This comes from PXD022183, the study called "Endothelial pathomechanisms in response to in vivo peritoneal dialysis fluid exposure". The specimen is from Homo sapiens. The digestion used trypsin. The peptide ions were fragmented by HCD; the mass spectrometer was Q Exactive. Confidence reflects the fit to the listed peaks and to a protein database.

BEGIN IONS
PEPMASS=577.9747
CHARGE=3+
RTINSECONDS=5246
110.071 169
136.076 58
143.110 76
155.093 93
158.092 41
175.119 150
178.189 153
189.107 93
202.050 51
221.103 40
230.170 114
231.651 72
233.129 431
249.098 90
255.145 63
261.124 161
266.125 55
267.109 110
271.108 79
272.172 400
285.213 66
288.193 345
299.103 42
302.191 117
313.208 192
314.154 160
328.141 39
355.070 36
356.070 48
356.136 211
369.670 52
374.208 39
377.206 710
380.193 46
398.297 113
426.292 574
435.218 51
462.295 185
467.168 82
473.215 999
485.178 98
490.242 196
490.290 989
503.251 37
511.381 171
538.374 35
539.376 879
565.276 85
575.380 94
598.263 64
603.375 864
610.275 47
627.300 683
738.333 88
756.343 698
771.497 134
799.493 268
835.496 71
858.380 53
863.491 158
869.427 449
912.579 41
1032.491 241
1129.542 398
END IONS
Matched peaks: 473.215 [y3-NH3] | 490.290 [b2] | 539.376 [b3-CH4SO] | 603.375 [b3] | 377.206 [b1] | 756.343 [y5] | 627.300 [y4] | 426.292 [b2-CH4SO] | 869.427 [y6] | 233.129 [internal-PY-CO] | 272.172 [y2] | 1129.542 [y8] | 799.493 [b5-CH4SO] | 1032.491 [y7] | 356.136 [internal-HW[Dioxidation]] | 490.242 [y3] | 462.295 [a2] | 110.071 [imm. H] | 261.124 [internal-PY] | 314.154 [y4++] | 863.491 [b5] | 175.119 [y1] | 230.170 [cleaved tag] | 267.109 [internal-EH] | 485.178 [internal-EHW[Dioxidation]] | 575.380 [a3] | 249.098 [internal-EH-H2O] | 738.333 [y5-H2O] | 565.276 [y8++] | 467.168 [internal-EHW[Dioxidation]-H2O] | 835.496 [a5] | 598.263 [internal-IEHW[Dioxidation]] | 255.145 [y2-NH3] | 136.076 [imm. Y] | 858.380 [internal-PYIEHW[Dioxidation]] | 369.670 [y5-H2O++] | 435.218 [y6++] | 610.275 [y4-NH3] | 380.193 [internal-IEH] | 912.579 [b6-CH4SO] | 158.092 [y1-NH3] | 328.141 [internal-HW[Dioxidation]-CO] | 374.208 [internal-IPY] | 503.251 [internal-PYIE]
Ranking:
#1 [TMT6plex]-M[Oxidation]LIPYIEHW[Dioxidation]PR | good
Modifications: a TMT 6/10/11-plex tag on the N-terminus, oxidation on M1 and dioxidation on W9 | Calculated monoisotopic mass: 1730.9017 Da | Matched intensity: 85% | Backbone bonds with an ion: 10 of 10 | Protein: Ubiquinone biosynthesis protein COQ9, mitochondrial (COQ9, O75208) | Protein's organism: Homo sapiens | Observed mass: 1730.902 Da